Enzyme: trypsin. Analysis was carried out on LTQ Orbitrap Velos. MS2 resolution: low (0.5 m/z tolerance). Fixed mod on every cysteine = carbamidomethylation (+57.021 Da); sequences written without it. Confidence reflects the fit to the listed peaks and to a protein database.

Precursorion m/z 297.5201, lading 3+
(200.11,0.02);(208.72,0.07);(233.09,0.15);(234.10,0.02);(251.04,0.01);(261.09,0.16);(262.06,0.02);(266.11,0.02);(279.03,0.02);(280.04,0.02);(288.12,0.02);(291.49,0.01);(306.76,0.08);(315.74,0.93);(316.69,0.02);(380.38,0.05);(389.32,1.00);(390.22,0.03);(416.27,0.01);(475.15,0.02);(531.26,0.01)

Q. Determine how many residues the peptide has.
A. Residues: 7.

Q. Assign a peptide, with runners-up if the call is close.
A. LFVDKIR
ID confidence: 0.99

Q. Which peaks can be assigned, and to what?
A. y3^2+ at 208.72 | a2 at 233.09 | b2 at 261.09 | y2 at 288.12 | y5-18^2+ at 306.76 | y5^2+ at 315.74 | y6^2+ at 389.32 | b4 at 475.15 | y4 at 531.26

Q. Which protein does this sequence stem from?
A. ATP synthase peripheral stalk subunit F6, mitochondrial (Atp5pf, P97450), residues 42 to 48; the same sequence is also encoded elsewhere (other genes: 1).

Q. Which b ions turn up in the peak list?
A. b2 and b4.

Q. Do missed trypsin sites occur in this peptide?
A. Count: 1. Location: after K5.

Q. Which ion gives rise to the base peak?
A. That peak, m/z 389.32, is y6^2+: the last 6 residues (FVDKIR), charge 2+.